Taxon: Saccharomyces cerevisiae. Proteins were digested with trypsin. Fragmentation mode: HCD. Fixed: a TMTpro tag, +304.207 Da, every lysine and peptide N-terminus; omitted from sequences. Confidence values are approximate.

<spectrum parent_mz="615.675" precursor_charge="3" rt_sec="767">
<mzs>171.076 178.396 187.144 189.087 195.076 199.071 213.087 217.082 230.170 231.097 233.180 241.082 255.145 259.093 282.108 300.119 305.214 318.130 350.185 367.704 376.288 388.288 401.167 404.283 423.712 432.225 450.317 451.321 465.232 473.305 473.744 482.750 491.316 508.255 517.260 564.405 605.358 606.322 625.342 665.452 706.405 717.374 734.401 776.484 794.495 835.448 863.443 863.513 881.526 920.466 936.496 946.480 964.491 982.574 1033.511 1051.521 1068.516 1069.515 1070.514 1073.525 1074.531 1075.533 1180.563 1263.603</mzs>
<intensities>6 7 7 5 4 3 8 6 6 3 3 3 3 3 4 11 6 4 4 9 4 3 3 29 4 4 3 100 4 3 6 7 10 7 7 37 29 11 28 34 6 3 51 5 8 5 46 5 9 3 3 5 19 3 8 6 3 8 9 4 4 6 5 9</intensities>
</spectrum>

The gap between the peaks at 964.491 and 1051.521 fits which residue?
The match is serine (S): gap 87.030, residue mass 87.032.

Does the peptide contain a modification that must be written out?
No modifications to list.

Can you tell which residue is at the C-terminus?
Lysine, symbol K.

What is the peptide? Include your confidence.
VSNEETSETIK
ID confidence: almost certain, 99%

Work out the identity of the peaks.
| m/z | ion |
|---|---|
| 451.321 | y1+ +K |
| 564.405 | y2+ +I |
| 665.452 | y3+ +T |
| 794.495 | y4+ +E |
| 881.526 | y5+ +S |
| 982.574 | y6+ +T |
| 404.283 | b1+ +V |
| 491.316 | b2+ +S |
| 605.358 | b3+ +N |
| 734.401 | b4+ +E |
| 863.443 | b5+ +E |
| 964.491 | b6+ +T |
| 1051.521 | b7+ +S |
| 1180.563 | b8+ +E |
| 776.484 | y4-H2O+ |
| 863.513 | y5-H2O+ |
| 473.305 | b2-H2O+ |
| 717.374 | b4-NH3+ |
| 946.480 | b6-H2O+ |
| 1033.511 | b7-H2O+ |
| 1263.603 | b9-H2O+ |
| 376.288 | a1+ |
| 706.405 | a4+ |
| 835.448 | a5+ |
| 936.496 | a6+ |
| 171.076 | int. TS-H2O |
| 189.087 | int. TS |
| 199.071 | int. SE-H2O |
| 213.087 | int. ET-H2O |
| 217.082 | int. SE |
| 231.097 | int. ET |
| 241.082 | int. EE-H2O |
| 259.093 | int. EE |
| 300.119 | int. ETS-H2O |
| 318.130 | int. ETS |
| 305.214 | cleaved tag |

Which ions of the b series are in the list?
b1, b2, b3, b4, b5, b6, b7 and b8.

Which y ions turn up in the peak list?
y1, y2, y3, y4, y5 and y6.

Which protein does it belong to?
Threonine synthase (THR4, P16120), residues 395 to 405.